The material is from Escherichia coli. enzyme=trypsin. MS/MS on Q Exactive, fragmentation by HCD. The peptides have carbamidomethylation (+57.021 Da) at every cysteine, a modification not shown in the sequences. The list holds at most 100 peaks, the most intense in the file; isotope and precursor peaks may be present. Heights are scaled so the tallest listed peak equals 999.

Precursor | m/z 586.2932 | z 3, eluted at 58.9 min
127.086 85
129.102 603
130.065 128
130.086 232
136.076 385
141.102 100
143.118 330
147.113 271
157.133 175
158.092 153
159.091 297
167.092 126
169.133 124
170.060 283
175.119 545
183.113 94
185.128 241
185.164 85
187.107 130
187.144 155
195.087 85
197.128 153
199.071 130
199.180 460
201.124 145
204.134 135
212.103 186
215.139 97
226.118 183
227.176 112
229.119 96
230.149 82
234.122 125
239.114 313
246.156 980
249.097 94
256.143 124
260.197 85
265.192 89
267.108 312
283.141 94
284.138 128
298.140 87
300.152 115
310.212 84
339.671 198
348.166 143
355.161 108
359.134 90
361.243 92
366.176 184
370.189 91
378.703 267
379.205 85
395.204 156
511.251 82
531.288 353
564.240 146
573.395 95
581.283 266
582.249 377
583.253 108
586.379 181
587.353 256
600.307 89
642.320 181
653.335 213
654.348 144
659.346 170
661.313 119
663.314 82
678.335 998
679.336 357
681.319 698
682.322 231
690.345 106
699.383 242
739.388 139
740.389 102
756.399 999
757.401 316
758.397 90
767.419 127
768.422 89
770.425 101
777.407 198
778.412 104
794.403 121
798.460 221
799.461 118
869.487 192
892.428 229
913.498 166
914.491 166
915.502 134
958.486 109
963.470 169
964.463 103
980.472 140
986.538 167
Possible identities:
- HEVSEVIADVPWGYR, high
Modifications: none
Elemental formula: C80H117N21O24
Theoretical neutral mass: 1755.8580 Da
Mass error: -0.1 ppm
Bond coverage: 11 of 14
Organism: Escherichia coli
Identified fragments: 136.076 [imm Y], 158.092 [y1-NH3], 159.091 [imm W], 175.119 [y1], 239.114 [a2], 249.097 [b2-H2O], 267.108 [b2], 300.152 [int IAD], 339.671 [y5++], 348.166 [b3-H2O], 366.176 [b3], 395.204 [y3], 564.240 [b5-H2O], 581.283 [y4], 582.249 [b5], 583.253 [b5 isotope], 661.313 [y5-NH3], 663.314 [b6-H2O], 678.335 [y5], 679.336 [y5 isotope], 681.319 [b6], 682.322 [b6 isotope], 777.407 [y6], 778.412 [y6 isotope], 794.403 [b7], 892.428 [y7], 963.470 [y8], 980.472 [b9]